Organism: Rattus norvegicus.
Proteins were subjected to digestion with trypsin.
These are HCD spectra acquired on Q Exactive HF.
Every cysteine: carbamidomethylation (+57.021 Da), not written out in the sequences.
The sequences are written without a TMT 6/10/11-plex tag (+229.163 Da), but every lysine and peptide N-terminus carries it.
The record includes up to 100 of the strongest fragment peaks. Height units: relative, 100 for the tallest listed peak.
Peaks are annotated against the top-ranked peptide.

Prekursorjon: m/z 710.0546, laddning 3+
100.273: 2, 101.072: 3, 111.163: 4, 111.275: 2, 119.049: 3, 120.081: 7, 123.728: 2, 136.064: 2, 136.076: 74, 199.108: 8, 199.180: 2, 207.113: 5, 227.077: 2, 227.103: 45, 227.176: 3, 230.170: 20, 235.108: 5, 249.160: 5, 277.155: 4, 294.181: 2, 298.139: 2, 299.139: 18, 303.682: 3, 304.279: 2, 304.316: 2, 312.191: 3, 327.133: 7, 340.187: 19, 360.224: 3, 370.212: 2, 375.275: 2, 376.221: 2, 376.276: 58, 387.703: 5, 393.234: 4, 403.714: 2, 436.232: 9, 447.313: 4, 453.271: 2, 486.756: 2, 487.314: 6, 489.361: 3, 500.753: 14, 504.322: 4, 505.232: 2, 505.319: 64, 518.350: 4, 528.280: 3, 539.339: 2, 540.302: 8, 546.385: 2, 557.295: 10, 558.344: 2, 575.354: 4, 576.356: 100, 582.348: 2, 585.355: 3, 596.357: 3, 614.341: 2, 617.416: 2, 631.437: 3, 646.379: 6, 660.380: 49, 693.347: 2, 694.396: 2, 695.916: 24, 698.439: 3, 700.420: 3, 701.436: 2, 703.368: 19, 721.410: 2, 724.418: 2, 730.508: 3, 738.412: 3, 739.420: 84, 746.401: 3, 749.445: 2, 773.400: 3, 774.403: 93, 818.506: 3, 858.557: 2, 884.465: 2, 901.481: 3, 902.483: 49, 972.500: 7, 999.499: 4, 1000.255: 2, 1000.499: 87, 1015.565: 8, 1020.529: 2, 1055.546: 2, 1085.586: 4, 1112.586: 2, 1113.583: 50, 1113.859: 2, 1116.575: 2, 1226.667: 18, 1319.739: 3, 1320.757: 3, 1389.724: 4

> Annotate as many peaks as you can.
- y1, 376.276
- y2, 505.319
- y3, 576.356
- y4, 739.420
- y4^2, 370.212
- y5, 902.483
- y6, 1015.565
- b1, 393.234
- b2, 540.302
- b3, 703.368
- b4, 774.403
- b6, 1000.499
- b7, 1113.583
- b8, 1226.667
- b9, 1389.724
- y3-H2O, 558.344
- y4-H2O, 721.410
- y5-H2O, 884.465
- a6, 972.500
- a7, 1085.586
- PE-CO internal, 199.108
- LL-CO internal, 199.180
- YA-CO internal, 207.113
- PE internal, 227.103
- LL internal, 227.176
- YA internal, 235.108
- LY-CO internal, 249.160
- LY internal, 277.155
- APE internal, 298.139
- YY-CO internal, 299.139
- YY internal, 327.133
- PEL internal, 340.187
- PELL internal, 453.271
- F immonium, 120.081
- Y immonium, 136.076
- tag ion, 230.170

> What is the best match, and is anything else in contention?
YFYAPELLYYAEK - 0.99

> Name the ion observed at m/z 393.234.
m/z: 393.234 | Ion: b1 | Description: the first residue (Y), charge 1+

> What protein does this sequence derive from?
Albumin (Alb, P02770), residues 172 to 184.

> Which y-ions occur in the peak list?
y1, y2, y3, y4, y5 and y6.

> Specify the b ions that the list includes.
b1, b2, b3, b4, b6, b7, b8 and b9.